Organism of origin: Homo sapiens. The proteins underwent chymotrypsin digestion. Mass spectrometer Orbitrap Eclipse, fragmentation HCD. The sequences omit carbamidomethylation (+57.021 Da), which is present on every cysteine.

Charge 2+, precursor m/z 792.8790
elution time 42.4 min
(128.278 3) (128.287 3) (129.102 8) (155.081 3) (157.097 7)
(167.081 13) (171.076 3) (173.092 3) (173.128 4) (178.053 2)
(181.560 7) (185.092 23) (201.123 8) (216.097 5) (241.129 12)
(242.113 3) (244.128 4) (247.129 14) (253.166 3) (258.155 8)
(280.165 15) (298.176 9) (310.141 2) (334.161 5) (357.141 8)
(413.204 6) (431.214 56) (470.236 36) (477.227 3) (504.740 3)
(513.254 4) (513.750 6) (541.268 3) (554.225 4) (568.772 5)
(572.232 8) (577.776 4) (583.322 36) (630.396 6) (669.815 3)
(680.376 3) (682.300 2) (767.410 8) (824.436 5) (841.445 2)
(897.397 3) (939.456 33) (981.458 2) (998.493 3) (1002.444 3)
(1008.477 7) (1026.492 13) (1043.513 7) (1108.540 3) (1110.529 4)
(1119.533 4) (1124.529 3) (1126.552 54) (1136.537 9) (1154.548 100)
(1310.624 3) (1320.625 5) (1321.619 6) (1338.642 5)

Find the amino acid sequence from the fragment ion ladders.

The neutral mass is 1583.743 Da for the 2+ precursor at m/z 792.8790.

y series | from C-terminus | start H2O + H+ (19.018):
y2 247.129: +228.111 = a gap (could be D + L/I, or E + V, or M + P, in either order)
y3 334.161: +87.032 = S
y4 431.214: +97.053 = P
y? 1002.444: +571.230 = unidentified residues
Delta mass, final y ion to intact peptide (MH+): 582.31 = unidentified residues

b series | from N-terminus | start H+ (1.007):
b2 258.155: +257.148 = a gap (could be E + K, or R + T, in either order)
b4 470.236: +212.081 = a gap (could be D + P, in either order)
b5 583.322: +113.086 = L/I
b6 680.376: +97.054 = P
b7 767.410: +87.034 = S
b8 824.436: +57.026 = G
b9 939.456: +115.020 = D
b10 1026.492: +87.036 = S
b11 1154.548: +128.056 = Q
b13 1338.642: +184.094 = a gap (could be P + S, in either order)
Final b -> MH+ less water: 228.10 = a gap (could be D + L/I, or E + V, or M + P, or N + N, in either order)

Reading, N- to C-terminus: (257.148 Da)(212.081 Da)LPSGDSQPS(228.111 Da) (unresolved stretches are given as masses). L is written for L/I.

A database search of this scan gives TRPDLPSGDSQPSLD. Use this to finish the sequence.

257.148: TR, 257.149 by calculation
212.081: PD, 212.080 by calculation
228.111: LD, 228.111 by calculation
Total: 1583.743 Da calculated, 1583.743 Da from the precursor.

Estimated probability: 99%
Assigned peaks: 157.097 [int PS-CO], 167.081 [int PS-H2O], 173.128 [int SL-CO], 185.092 [int PS], 201.123 [int SL], 216.097 [int SQ], 241.129 [b2-NH3], 242.113 [int PSG], 247.129 [y2], 258.155 [b2], 280.165 [int LPS-H2O], 298.176 [int LPS], 334.161 [y3], 357.141 [int PSGD], 413.204 [y4-H2O], 431.214 [y4], 470.236 [b4], 504.740 [b10-H2O(2+)], 513.750 [b10(2+)], 541.268 [y5-H2O], 568.772 [b11-H2O(2+)], 572.232 [int PSGDSQ], 577.776 [b11(2+)], 583.322 [b5], 669.815 [b13(2+)], 680.376 [b6], 767.410 [b7], 824.436 [b8], 939.456 [b9], 998.493 [a10], 1002.444 [y10], 1008.477 [b10-H2O], 1026.492 [b10], 1126.552 [a11], 1136.537 [b11-H2O], 1154.548 [b11], 1320.625 [b13-H2O], 1321.619 [b13-NH3], 1338.642 [b13]